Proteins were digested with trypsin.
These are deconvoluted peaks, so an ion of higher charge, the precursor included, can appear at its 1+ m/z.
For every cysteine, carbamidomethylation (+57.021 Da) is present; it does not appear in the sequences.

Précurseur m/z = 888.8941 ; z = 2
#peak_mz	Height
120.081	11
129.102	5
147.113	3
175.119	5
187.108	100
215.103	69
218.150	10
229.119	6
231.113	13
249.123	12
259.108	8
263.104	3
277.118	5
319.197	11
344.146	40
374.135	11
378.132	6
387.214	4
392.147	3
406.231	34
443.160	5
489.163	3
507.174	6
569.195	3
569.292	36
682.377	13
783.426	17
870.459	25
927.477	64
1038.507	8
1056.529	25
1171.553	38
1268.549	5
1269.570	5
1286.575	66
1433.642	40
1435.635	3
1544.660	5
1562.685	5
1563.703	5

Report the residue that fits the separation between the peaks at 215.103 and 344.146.
That is a gap of 129.043, so it matches glutamate (E) (residue mass 129.043).

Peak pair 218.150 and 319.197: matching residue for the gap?
Measured gap 101.047 versus residue mass 101.048: a match to threonine (T).

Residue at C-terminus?
Lysine (K)

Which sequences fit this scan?
DVEFDDEGSTLYSTAK
Confidence: 99%

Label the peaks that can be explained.
ion	m/z
immonium F	120.081
y1-H2O	129.102
y1	147.113
a2	187.108
b2	215.103
y2	218.150
VE internal	229.119
EF-CO internal	249.123
EF-H2O internal	259.108
FD internal	263.104
EF internal	277.118
y3	319.197
b3	344.146
EFD-H2O internal	374.135
FDD internal	378.132
EFD internal	392.147
y4	406.231
EFDD internal	507.174
y5	569.292
y6	682.377
y7	783.426
y8	870.459
y9	927.477
y10-H2O	1038.507
y10	1056.529
y11	1171.553
y12	1286.575
y13	1433.642
y14	1562.685

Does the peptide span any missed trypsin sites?
There are none.

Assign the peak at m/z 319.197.
What appears at m/z 319.197 is y3, namely the last 3 residues (TAK), charge 1+.

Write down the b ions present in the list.
b2 and b3.

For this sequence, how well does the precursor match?
Expected m/z 888.8942; deviation -0.1 ppm.